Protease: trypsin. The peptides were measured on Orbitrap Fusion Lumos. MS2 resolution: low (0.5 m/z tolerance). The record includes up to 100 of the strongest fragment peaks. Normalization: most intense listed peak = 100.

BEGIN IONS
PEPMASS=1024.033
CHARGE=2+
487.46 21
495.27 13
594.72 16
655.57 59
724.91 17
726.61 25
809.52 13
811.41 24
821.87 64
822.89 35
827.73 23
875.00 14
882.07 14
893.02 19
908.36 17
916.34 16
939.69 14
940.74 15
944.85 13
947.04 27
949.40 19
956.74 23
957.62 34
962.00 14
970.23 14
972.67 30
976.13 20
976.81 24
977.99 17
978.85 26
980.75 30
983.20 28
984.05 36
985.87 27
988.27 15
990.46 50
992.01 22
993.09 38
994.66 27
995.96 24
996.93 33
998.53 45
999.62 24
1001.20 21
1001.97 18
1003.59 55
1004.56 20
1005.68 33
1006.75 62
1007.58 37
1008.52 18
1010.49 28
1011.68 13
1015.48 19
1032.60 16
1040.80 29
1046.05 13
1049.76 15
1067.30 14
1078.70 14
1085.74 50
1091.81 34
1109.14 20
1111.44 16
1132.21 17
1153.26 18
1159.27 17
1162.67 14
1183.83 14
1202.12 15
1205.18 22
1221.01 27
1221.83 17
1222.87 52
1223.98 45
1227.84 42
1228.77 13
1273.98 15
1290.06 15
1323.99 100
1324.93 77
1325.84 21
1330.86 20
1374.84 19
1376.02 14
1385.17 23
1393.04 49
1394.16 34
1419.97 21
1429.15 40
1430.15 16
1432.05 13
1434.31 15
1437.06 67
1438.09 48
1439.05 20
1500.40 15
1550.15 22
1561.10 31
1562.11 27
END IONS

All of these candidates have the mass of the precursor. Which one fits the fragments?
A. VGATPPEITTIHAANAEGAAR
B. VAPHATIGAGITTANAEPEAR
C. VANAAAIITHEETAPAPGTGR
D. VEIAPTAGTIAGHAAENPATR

Choice C, VANAAAIITHEETAPAPGTGR. Matches among the b and y ions: 1 for A, 5 for B, 18 for C and 2 for D.

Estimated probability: 99%
Peak assignments:
- y5, 487.46
- y7, 655.57
- y8, 726.61
- y16++, 811.41
- y9, 827.73
- b10-H2O, 944.85
- y10, 956.74
- prec-H2O++, 1015.48
- y11, 1085.74
- b11, 1091.81
- b12, 1221.01
- b12 13C, 1221.83
- y12, 1222.87
- y12 13C, 1223.98
- y13, 1323.99
- y13 13C, 1324.93
- b14, 1393.04
- b14 13C, 1394.16
- y14-NH3, 1419.97
- y14, 1437.06
- y14 13C, 1438.09
- y15, 1550.15
- b16, 1561.10
- b16 13C, 1562.11